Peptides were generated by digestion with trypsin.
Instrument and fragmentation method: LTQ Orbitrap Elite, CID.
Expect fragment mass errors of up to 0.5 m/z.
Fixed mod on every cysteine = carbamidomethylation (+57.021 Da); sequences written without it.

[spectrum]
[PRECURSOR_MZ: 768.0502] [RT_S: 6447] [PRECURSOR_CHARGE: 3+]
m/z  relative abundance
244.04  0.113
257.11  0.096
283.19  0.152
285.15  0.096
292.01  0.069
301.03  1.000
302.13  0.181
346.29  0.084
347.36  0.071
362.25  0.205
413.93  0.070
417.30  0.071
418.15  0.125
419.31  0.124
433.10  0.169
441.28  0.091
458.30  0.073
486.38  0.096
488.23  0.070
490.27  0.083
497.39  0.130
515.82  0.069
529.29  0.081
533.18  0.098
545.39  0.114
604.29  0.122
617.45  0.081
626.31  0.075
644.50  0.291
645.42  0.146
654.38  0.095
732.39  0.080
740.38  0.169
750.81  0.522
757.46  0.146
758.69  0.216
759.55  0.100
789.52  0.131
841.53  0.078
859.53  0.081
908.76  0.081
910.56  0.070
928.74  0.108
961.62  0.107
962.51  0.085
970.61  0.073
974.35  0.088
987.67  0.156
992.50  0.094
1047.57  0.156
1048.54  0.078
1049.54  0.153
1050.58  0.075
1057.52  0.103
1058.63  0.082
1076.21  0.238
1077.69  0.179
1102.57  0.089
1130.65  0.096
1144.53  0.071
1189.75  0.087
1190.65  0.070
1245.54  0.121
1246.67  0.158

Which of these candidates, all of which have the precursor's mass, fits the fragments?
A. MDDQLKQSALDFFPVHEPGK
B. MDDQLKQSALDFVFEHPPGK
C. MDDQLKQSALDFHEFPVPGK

MDDQLKQSALDFHEFPVPGK, option C.

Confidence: 99%
Explained peaks:
mz,ion
301.03,y3
644.50,y6
362.25,b3
283.19,y3-H2O
645.42,y6+i
497.39,y5
1245.54,b11
1057.52,y9
1130.65,b10
992.50,b17-H2O^2
490.27,b4
1058.63,y9+i
859.53,b7
626.31,y6-H2O
910.56,y8